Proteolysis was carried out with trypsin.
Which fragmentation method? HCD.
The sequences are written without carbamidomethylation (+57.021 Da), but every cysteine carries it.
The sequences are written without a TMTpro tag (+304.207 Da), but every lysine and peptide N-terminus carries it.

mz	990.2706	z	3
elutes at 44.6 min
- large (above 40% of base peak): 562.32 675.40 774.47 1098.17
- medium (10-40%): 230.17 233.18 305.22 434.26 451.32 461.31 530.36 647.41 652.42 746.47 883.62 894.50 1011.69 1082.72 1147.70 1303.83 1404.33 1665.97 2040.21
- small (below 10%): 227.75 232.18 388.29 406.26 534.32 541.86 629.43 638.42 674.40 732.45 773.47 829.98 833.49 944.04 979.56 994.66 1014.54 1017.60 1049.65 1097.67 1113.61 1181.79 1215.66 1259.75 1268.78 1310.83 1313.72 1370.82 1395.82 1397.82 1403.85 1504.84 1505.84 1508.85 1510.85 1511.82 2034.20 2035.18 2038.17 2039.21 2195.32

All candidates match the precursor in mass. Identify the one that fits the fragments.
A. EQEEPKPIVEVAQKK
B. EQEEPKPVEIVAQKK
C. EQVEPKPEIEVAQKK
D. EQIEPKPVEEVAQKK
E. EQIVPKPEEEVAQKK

Candidate E.

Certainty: secure
Fragment matches:
305.22,whole tag
406.26,a1
434.26,b1
451.32,y1
530.36,internal PK
534.32,a2
541.86,y4²⁺
562.32,b2
629.43,internal VPK
647.41,a3
652.42,b6²⁺
675.40,b3
746.47,a4
774.47,b4
829.98,b9²⁺
833.49,y9²⁺
883.62,y2
894.50,b10²⁺
944.04,b11²⁺
979.56,b12²⁺
994.66,y3-NH3
1011.69,y3
1014.54,internal PKPEEE
1049.65,y10²⁺
1082.72,y4
1098.17,y11²⁺
1147.70,y12²⁺
1181.79,y5
1259.75,b14²⁺
1303.83,b6
1310.83,y6
1665.97,y9
2195.32,y11